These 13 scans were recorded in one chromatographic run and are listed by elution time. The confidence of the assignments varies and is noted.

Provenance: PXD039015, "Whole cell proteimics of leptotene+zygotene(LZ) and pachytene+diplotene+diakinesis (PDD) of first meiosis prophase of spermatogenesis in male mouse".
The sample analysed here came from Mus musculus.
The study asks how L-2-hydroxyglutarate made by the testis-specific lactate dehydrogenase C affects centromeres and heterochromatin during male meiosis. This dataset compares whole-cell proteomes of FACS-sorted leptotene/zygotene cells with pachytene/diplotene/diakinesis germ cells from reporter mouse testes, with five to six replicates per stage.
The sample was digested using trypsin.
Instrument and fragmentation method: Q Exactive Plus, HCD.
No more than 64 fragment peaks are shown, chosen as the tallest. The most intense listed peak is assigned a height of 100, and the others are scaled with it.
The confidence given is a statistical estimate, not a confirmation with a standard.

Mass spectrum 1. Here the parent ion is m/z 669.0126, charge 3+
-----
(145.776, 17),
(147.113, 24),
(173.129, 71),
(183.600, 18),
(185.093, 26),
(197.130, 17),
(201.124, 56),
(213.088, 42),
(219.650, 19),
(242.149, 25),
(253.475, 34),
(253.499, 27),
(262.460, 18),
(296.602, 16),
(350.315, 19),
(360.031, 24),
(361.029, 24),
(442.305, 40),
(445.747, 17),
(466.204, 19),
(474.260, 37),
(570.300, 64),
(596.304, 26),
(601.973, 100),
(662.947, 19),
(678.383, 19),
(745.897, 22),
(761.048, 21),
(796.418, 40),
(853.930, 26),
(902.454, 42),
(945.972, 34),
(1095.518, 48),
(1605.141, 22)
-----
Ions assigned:
147.113 → y1
474.260 → y4
745.897 → y13 2+
796.418 → y14 2+
853.930 → y15 2+
902.454 → y16 2+
601.973 → y16 3+
945.972 → y17 2+
201.124 → b2
173.129 → a2
Possible sequences:
#1 ISPDTETSKTDKVQPTEK picked at isotope +1: probable, 90%
Taxon: Mus musculus
Order taken from the database: E6-Q14, P15-E17

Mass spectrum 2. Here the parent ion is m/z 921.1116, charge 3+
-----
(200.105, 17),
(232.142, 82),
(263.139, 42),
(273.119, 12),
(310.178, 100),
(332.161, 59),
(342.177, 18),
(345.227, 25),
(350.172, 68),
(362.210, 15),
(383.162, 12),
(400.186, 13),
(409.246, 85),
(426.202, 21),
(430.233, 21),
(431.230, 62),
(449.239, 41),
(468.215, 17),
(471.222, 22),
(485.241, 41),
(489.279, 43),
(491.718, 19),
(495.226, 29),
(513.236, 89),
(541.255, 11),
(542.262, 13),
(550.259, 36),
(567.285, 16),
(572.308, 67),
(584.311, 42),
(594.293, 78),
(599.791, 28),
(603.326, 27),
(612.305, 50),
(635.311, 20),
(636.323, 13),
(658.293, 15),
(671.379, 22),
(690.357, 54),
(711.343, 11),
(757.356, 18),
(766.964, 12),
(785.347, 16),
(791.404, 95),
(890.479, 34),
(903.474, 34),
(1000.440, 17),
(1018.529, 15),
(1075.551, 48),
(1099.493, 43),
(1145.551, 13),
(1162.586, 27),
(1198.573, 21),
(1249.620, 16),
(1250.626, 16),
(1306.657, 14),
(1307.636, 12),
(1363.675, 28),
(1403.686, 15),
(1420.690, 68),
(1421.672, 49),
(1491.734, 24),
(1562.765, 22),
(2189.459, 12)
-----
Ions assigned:
232.142 → y2
345.227 → y3
489.279 → y5
603.326 → y6
690.357 → y7
791.404 → y8
890.479 → y9
1018.529 → y10
1075.551 → y11
1162.586 → y12
1249.620 → y13
1306.657 → y14
1363.675 → y15
1420.690 → y16
1491.734 → y17
1562.765 → y18
1145.551 → y27 2+
342.177 → b4
471.222 → b5
542.262 → b6
785.347 → b9
1000.440 → b12
1099.493 → b13
1198.573 → b14
1403.686 → y16-NH3
757.356 → a9
200.105 → internal AAG
273.119 → internal SGQ
400.186 → internal AAQE
1250.626 → y13 isotope
Possible sequences:
#1 AAAQEADGAGSAVVAAGGGSSGQVTSNGSIGR picked at isotope +1: secure, 99%
Taxon: Mus musculus
Order taken from the database: A1-Q4, D7-A9, G10-A12, G28-S29, G31-R32

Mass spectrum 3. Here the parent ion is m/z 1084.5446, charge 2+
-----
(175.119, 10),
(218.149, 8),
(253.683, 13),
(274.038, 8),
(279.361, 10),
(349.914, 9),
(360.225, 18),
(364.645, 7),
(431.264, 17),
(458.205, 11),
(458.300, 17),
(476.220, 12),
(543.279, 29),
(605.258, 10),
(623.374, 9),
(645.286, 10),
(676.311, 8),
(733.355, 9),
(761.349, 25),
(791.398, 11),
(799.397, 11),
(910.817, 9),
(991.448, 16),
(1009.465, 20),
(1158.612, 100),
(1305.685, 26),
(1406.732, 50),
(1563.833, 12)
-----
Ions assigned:
218.149 → y2
360.225 → y4
431.264 → y5
1158.612 → y13
1305.685 → y14
1406.732 → y15
476.220 → b4
605.258 → b5
761.349 → b7
1009.465 → b9
458.205 → b4-H2O
991.448 → b9-H2O
733.355 → a7
Possible sequences:
#1 SMKEEGVTFPSAGSQTVAAAAK picked at isotope +1: probable, 90%
Taxon: Mus musculus
Order taken from the database: S1-E4, G6-V7, P10-V17, A21-K22

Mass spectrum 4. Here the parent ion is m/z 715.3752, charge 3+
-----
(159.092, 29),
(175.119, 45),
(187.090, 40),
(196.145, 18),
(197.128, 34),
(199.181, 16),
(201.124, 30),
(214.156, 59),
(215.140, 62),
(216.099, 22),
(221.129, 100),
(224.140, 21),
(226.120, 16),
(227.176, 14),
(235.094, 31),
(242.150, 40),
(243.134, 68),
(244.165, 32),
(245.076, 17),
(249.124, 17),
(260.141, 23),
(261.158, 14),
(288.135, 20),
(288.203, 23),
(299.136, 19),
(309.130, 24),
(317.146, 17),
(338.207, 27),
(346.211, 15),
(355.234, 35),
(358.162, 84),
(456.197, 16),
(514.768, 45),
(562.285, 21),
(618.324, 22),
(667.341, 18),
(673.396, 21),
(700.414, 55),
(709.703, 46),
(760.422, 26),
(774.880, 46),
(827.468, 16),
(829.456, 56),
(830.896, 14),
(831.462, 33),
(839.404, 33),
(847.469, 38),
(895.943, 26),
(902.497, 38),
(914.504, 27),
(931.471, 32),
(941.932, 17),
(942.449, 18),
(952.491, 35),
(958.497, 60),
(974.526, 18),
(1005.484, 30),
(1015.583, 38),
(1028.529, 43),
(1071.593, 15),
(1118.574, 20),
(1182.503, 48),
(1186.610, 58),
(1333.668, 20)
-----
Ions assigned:
175.119 → y1
288.203 → y2
700.414 → y6
1071.593 → y9
829.456 → b7
958.497 → b8
1186.610 → b10
709.703 → precursor-NH3 3+
Possible sequences:
#1 LMLDSRIEDLEEGQQVIR: probable, 90%
Taxon: Mus musculus
Order taken from the database: L1-I7, G13-V16

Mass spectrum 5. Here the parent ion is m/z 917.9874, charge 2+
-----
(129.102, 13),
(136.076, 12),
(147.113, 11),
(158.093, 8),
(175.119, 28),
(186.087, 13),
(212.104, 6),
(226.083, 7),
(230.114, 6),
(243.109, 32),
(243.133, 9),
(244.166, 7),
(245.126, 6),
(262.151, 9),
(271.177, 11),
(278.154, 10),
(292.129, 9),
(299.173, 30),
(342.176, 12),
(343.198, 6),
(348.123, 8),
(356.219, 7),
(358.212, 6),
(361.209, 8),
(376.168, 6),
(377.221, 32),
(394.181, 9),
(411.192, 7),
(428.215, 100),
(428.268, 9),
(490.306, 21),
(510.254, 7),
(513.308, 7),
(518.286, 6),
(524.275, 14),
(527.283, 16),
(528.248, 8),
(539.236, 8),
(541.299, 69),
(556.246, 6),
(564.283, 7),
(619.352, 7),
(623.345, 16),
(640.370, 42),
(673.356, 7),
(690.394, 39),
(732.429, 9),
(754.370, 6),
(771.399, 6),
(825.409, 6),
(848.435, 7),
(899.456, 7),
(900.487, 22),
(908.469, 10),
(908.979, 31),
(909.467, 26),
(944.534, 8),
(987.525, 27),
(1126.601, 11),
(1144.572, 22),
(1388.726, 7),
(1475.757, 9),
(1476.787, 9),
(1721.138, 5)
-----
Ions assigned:
175.119 → y1
262.151 → y2
690.394 → y6
987.525 → y9
243.109 → b2
342.176 → b3
1144.572 → b10
158.093 → y1-NH3
245.126 → y2-NH3
358.212 → y3-NH3
1126.601 → y10-NH3
1388.726 → y12-NH3
1475.757 → y13-NH3
226.083 → b2-NH3
564.283 → b10-NH3 2+
908.469 → precursor-H2O 2+
908.979 → precursor-NH3 2+
136.076 → Imm-Y
Possible sequences:
#1 NQVSYVRPAEPAFLSR picked at isotope +1: probable, 90%
Order taken from the database: N1-Q2, S4-R7, P8-E10, P11-L14

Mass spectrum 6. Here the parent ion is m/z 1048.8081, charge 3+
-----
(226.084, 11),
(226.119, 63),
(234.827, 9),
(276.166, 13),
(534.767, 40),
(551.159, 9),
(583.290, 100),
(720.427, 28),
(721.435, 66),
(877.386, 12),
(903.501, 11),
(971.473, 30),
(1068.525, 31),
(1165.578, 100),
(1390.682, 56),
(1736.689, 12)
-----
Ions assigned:
971.473 → y9
1068.525 → y10
534.767 → y10 2+
1165.578 → y11
583.290 → y11 2+
1390.682 → y13
226.084 → b2-NH3
1736.689 → b20-NH3
226.119 → internal PQ
Possible sequences:
#1 QNSSSSSQGSSSNSGGGSGIPQPPPGMSFYAAK picked at isotope +1: uncertain, 55%

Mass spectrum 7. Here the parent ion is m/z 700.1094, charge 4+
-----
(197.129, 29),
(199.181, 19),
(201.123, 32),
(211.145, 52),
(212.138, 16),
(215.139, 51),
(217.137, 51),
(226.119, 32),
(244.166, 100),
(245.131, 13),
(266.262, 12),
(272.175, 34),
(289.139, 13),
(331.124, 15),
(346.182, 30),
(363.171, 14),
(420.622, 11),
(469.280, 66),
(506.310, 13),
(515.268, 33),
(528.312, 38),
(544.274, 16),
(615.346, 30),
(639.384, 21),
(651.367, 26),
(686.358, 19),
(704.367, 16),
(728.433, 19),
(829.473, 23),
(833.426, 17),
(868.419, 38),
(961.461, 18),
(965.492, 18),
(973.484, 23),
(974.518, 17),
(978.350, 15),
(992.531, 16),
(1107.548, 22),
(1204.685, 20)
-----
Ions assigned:
244.166 → y2
469.280 → y4
639.384 → y6
868.419 → y15 2+
973.484 → y17 2+
245.131 → b2
346.182 → b3
704.367 → b7
686.358 → b7-H2O
833.426 → b8-H2O
217.137 → a2
Possible sequences:
#1 IMTLSSAFPIFEDGNKENYGLPQPK picked at isotope +1: probable, 90%
Taxon: Mus musculus
Order taken from the database: I1-M2, L4-A7, P9-I10, F11-Y19, G20-L21, P22-Q23, P24-K25

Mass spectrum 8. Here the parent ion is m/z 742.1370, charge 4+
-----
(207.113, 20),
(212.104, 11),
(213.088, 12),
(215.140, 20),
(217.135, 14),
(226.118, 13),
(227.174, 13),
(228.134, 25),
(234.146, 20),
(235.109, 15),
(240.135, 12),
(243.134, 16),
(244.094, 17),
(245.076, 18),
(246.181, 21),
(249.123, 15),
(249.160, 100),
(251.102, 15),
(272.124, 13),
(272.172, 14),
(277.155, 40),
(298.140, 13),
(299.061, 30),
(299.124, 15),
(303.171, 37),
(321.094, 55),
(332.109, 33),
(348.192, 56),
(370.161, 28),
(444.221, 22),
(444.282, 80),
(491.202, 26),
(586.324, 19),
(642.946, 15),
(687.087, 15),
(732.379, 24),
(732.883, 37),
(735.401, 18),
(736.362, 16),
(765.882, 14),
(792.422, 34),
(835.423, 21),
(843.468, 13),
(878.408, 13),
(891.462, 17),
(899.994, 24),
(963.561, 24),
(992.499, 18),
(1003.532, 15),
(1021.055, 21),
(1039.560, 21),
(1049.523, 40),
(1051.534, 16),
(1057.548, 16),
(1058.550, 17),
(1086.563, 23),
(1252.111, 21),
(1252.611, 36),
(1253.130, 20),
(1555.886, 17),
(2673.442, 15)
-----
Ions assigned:
234.146 → y2
444.282 → y4
1057.548 → y9
1555.886 → y14
1021.055 → y18 2+
1086.563 → y19 2+
1252.111 → y22 2+
348.192 → b3
1039.560 → y9-H2O
1058.550 → y9 isotope
1252.611 → y22 2+ isotope
Possible sequences:
#1 LAYLSDEMNEIESGKIIFSEHLPLSK picked at isotope +2: probable, 90%
Taxon: Mus musculus
Order taken from the database: L1-Y3, S5-E7, N9-E12, S13-I17, F18-L22, P23-L24, S25-K26

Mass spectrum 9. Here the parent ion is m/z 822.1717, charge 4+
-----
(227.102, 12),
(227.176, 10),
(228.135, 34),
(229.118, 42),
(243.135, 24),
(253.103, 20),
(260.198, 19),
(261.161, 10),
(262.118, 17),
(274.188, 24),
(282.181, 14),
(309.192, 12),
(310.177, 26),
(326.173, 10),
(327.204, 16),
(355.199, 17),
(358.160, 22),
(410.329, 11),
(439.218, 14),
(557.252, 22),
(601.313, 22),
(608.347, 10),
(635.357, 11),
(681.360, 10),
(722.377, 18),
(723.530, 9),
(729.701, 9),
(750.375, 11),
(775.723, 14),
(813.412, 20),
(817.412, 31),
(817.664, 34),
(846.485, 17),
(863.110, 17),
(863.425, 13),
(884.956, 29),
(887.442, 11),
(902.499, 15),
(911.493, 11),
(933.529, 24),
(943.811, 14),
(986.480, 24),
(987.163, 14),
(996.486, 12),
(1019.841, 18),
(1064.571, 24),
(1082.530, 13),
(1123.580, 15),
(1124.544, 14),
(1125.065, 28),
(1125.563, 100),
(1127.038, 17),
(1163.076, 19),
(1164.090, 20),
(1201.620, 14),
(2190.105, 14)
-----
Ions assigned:
260.198 → y2
846.485 → y8
933.529 → y9
1064.571 → y10
1201.620 → y11
601.313 → y11 2+
722.377 → y13 2+
884.956 → y16 2+
1163.076 → y21 2+
775.723 → y21 3+
986.480 → y26 3+
228.135 → b2
327.204 → b3
863.425 → b15 2+
309.192 → b3-H2O
310.177 → b3-NH3
439.218 → b4-NH3
817.412 → precursor-NH3 4+
326.173 → internal DPI
355.199 → internal PEK
358.160 → internal VEE
557.252 → internal PEKSD
817.664 → precursor-NH3 4+ isotope
Possible sequences:
#1 QVVEEIFNPEKSDPIDIEHMSSGLTDLLK picked at isotope +2: probable, 85%
Taxon: Mus musculus
Order taken from the database: Q1-V2, E4-N8, P9-D13, P14-I15, I17-E18, S22-L27, L28-K29

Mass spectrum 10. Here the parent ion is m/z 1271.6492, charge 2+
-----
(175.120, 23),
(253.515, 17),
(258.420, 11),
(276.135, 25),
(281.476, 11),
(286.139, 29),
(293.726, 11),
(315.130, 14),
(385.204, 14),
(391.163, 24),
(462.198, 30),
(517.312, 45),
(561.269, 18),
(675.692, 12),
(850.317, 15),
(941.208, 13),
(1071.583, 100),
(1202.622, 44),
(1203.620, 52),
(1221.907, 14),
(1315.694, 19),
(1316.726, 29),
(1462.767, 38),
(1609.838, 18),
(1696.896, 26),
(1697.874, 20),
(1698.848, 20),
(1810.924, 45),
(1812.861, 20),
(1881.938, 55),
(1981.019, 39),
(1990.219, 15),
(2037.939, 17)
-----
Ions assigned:
175.120 → y1
517.312 → y5
1071.583 → y11
1202.622 → y12
1315.694 → y13
1462.767 → y14
1609.838 → y15
1696.896 → y16
1810.924 → y17
1881.938 → y18
1981.019 → y19
276.135 → b2
391.163 → b3
462.198 → b4
561.269 → b5
286.139 → internal DAV
315.130 → internal QDA
1203.620 → y12 isotope
Possible sequences:
#1 FQDAVVANSFFIMPATVADATAVR picked at isotope +1: secure, 99%
Taxon: Mus musculus
Order taken from the database: F1-Q2, P14-D19, A20-V23

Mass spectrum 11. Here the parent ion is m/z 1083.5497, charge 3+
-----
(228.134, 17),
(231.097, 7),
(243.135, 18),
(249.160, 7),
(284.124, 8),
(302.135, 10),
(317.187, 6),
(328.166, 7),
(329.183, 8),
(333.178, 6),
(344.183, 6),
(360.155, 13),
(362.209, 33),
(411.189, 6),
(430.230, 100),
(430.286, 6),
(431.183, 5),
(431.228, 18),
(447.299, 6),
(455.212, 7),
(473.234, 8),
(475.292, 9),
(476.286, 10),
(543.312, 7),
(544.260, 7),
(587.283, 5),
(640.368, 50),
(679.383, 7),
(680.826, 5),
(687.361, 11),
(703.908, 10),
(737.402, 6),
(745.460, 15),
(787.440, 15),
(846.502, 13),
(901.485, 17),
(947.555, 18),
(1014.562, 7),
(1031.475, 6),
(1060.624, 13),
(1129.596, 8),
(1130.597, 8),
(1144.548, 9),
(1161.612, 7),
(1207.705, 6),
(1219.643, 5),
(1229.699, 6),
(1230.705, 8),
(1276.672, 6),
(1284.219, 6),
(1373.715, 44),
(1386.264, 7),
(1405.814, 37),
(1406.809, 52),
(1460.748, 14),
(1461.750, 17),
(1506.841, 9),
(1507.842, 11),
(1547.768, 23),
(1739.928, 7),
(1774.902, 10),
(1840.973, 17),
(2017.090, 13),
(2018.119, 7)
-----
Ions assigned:
333.178 → y3
430.230 → y4
543.312 → y5
640.368 → y6
787.440 → y7
901.485 → y8
1014.562 → y9
1129.596 → y10
1276.672 → y11
1373.715 → y12
687.361 → y12 2+
1460.748 → y13
1547.768 → y14
1774.902 → y16
243.135 → b2
344.183 → b3
544.260 → b5
1031.475 → b10
1144.548 → b11
455.212 → b4-H2O
228.134 → internal LN
231.097 → internal ET
284.124 → internal PGE
302.135 → internal TEA
329.183 → internal LNT
360.155 → internal PFD
587.283 → internal PFDLN
1130.597 → y10 isotope
1461.750 → y13 isotope
Possible sequences:
#1 LETEASSGQQLNTLNLSSPFDLNFPLPGEK picked at isotope +2: probable, 90%
#2 LETEASSGQQLN[Deamidated]TLNLSSPFDLNFPLPGEK picked at isotope +1: outside chance, 5%
Taxon: Mus musculus
Order taken from the database: L1-E2, E4-A5, S6-Q10, N12-L14, N15-L16, G28-K30

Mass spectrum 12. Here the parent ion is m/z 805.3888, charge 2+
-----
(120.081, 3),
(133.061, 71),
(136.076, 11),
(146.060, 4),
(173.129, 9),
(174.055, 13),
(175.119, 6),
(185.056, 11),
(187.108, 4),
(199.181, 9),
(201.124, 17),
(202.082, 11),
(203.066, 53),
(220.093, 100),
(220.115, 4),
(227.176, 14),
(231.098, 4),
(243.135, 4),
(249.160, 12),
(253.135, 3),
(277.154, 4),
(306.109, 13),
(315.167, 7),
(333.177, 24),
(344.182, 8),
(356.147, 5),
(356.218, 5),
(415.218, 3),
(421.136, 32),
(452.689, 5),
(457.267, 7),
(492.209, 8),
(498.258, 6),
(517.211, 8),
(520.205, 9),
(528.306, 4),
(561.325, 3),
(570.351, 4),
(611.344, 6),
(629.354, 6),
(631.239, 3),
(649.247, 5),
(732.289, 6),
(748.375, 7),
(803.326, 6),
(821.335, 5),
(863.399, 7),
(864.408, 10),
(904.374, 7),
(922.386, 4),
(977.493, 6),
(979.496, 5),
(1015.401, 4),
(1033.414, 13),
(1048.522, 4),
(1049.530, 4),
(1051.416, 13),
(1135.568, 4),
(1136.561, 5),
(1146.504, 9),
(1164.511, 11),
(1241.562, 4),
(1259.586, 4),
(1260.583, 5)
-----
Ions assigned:
133.061 → y1
220.093 → y2
333.177 → y3
306.109 → b2
421.136 → b3
520.205 → b4
649.247 → b5
821.335 → b7
922.386 → b8
1051.416 → b9
1164.511 → b10
202.082 → y2-H2O
203.066 → y2-NH3
315.167 → y3-H2O
631.239 → b5-H2O
732.289 → b6-H2O
803.326 → b7-H2O
904.374 → b8-H2O
1033.414 → b9-H2O
1146.504 → b10-H2O
1259.586 → b11-H2O
492.209 → a4
173.129 → internal LS-CO
199.181 → internal LL-CO
201.124 → internal LS
227.176 → internal LL
231.098 → internal ET
243.135 → internal EL
344.182 → internal TEL
356.218 → internal ELL
415.218 → internal ATEL
457.267 → internal TELL
1260.583 → b11-H2O isotope
Possible sequences:
#1 SW[Dioxidation]DVETATELLLSN: probable, 90%
Taxon: Mus musculus
Order taken from the database: S1-W2, T6-A7

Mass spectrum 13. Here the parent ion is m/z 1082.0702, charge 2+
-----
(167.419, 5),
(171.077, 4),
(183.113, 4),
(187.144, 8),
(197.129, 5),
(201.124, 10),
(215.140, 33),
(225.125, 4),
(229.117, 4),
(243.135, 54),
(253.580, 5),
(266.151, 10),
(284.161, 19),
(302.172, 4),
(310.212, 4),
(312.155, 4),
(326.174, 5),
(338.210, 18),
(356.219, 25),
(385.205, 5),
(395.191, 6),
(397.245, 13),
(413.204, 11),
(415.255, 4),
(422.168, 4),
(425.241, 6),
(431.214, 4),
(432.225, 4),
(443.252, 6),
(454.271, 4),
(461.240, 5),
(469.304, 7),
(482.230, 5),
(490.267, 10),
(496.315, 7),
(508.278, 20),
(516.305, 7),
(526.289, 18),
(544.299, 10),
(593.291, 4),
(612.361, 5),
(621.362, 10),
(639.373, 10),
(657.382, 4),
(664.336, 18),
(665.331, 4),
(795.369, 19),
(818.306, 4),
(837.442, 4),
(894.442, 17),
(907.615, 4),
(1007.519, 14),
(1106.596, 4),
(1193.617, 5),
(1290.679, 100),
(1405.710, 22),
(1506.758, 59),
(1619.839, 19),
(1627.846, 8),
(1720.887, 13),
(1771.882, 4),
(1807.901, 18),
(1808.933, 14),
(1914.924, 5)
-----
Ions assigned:
593.291 → y4
664.336 → y5
795.369 → y6
894.442 → y7
1007.519 → y8
1106.596 → y9
1193.617 → y10
1290.679 → y11
1405.710 → y12
1506.758 → y13
1619.839 → y14
1720.887 → y15
1807.901 → y16
243.135 → b2
356.219 → b3
443.252 → b4
544.299 → b5
657.382 → b6
461.240 → y3-NH3
225.125 → b2-H2O
338.210 → b3-H2O
425.241 → b4-H2O
526.289 → b5-H2O
639.373 → b6-H2O
215.140 → a2
415.255 → a4
516.305 → a5
183.113 → internal LS-H2O
201.124 → internal LS
266.151 → internal PSV-H2O
284.161 → internal PSV
302.172 → internal LST
397.245 → internal PSVI
431.214 → internal TITD
496.315 → internal PSVIV
Possible sequences:
#1 ELLSTITDPSVIVMADW[Dioxidation]LK: probable, 85%
Taxon: Mus musculus
Order taken from the database: E1-L2, D16-K19